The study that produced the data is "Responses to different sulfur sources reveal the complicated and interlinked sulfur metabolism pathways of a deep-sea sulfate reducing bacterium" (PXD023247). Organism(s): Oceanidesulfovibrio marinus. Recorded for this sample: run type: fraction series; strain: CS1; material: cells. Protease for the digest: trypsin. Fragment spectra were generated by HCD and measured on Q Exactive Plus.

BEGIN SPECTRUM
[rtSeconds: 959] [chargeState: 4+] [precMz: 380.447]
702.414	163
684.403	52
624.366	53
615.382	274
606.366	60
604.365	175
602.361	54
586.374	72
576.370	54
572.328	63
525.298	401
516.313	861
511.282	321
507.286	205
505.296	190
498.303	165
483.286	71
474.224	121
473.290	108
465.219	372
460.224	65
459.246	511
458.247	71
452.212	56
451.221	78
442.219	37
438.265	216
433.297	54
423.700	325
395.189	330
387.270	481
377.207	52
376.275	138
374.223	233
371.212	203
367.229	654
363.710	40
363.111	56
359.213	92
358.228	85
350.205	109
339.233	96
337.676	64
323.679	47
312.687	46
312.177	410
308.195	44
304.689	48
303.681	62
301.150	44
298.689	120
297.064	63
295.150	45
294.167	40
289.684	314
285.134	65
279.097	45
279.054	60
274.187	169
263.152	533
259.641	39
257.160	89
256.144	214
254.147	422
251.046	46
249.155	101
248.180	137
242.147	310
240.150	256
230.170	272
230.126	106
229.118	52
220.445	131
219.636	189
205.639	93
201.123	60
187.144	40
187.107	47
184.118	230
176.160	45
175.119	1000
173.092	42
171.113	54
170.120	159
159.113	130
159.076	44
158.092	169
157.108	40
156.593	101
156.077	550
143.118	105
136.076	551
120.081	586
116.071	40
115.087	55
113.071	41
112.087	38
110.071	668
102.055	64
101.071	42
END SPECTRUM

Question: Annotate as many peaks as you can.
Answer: {"y(1)+": 175.119, "y(2)+": 312.177, "y(2)++": 156.593, "y(3)+": 459.246, "y(3)++": 230.126, "y(4)+": 572.328, "b(2)+": 374.223, "b(3)+": 511.282, "b(3)++": 256.144, "b(4)++": 337.676, "b(5)++": 395.189, "b(6)++": 423.700, "b(7)++": 474.224, "y(1)-H2O+": 157.108, "y(1)-NH3+": 158.092, "y(2)-H2O+": 294.167, "y(2)-NH3+": 295.150, "y(3)-NH3+": 442.219, "b(7)-H2O++": 465.219, "a(3)+": 483.286, "Imm-H": 110.071, "Imm-R-NH3": 112.087, "Imm-F": 120.081, "Imm-Y": 136.076, "tag ion": 230.170}

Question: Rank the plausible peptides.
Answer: [TMT6plex]-SGHYDGTIFHR (prob. 0.99)
Apparently also in the isolation window: [TMT6plex]-HASVELVR, charge 3, m/z 380.56; its peaks: y(2)+ 274.187, y(3)+ 387.270, b(2)+ 438.265, y(4)+ 516.313, b(3)+ 525.298, y(5)+ 615.382, b(4)+ 624.366, y(6)+ 702.414